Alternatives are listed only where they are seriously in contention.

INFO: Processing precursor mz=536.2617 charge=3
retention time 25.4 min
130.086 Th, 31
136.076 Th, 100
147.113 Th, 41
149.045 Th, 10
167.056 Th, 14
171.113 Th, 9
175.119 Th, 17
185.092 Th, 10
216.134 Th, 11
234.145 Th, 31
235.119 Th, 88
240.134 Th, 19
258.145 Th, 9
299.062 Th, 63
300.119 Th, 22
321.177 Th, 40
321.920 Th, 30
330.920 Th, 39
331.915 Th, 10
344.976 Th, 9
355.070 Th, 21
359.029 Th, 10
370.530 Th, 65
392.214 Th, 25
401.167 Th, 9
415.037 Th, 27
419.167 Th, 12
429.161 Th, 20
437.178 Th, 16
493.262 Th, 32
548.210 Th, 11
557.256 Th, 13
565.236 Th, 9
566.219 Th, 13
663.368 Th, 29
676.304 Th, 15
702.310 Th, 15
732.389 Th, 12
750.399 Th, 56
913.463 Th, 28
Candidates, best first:
- HPSDEKYSGLTASSK, 99%
PTMs: none; Formula: C68H107N19O26; Calculated monoisotopic mass: 1605.7635 Da; Precursor error: -0.1 ppm; Explained intensity: 67%; Neutral mass: 1605.763 Da
What each peak is:
mz,ion
130.09,y1-NH3
136.08,imm(Y)
147.11,y1
171.11,internal-GL
185.09,internal-PS
216.13,y2-H2O
234.15,y2
235.12,b2
240.13,internal-EK-H2O
258.15,internal-EK
300.12,internal-PSD
321.18,y3
392.21,y4
419.17,b4-H2O
429.16,internal-PSDE
437.18,b4
493.26,y5
548.21,b5-H2O
557.26,internal-PSDEK
566.22,b5
663.37,y7
676.30,b6-H2O
732.39,y8-H2O
750.40,y8
913.46,y9

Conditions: Sampled organism(s): Homo sapiens. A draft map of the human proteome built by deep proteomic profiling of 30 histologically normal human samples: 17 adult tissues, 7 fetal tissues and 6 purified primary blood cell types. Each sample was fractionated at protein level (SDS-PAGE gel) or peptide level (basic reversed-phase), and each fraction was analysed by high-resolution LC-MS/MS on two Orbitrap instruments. Conditions of this sample: clinical group: histologically normal; time: fetal; material: ovary; extract: SDS-PAGE gel protein fractionation; method: gel fractionation, LTQ Orbitrap Velos; fraction: 22. The proteins underwent trypsin digestion. Method used for fragmentation: HCD.